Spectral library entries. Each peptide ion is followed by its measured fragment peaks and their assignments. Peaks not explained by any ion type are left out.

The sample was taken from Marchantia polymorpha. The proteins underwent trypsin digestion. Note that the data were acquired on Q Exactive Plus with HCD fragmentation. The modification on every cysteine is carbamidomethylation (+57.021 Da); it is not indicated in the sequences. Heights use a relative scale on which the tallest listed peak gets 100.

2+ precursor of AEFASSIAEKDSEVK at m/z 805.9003
(120.081, 48) imm. F
(129.102, 50) y1-18
(130.086, 27) y1-17
(147.112, 77) y1
(173.092, 27) a2
(201.086, 88) b2
(246.181, 53) y2
(348.154, 84) b3
(419.194, 21) b4
(462.251, 29) y4
(553.295, 25) y10^2
(575.247, 17) b6-18
(596.805, 63) y11^2
(632.320, 36) y12^2
(705.378, 32) y6
(705.859, 75) y13^2
(796.889, 42) precursor-18^2
(834.422, 57) y7
(905.458, 100) y8
(1018.531, 30) y9
(1105.573, 65) y10
(1149.529, 27) b11
(1192.599, 85) y11
(1263.638, 46) y12
(1365.598, 25) b13
How sure: 99%

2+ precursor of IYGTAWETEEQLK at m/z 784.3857
(101.071, 18) imm. Q
(136.075, 64) imm. Y
(147.112, 12) y1
(159.091, 9) imm. W
(249.159, 100) a2
(277.154, 33) b2
(304.128, 12) internal YGT-18
(322.138, 10) internal YGT
(334.174, 14) b3
(388.254, 12) y3
(393.174, 10) internal YGTA
(417.212, 6) b4-18
(517.298, 14) y4
(646.340, 10) y5
(718.837, 6) y12-18^2
(747.386, 33) y6
(858.414, 8) y7-18
(876.430, 38) y7
(1062.508, 70) y8
(1133.545, 36) y9
(1234.594, 12) y10
(1273.593, 9) y11-18
(1291.615, 71) y11
(1454.667, 10) y12
How sure: 99%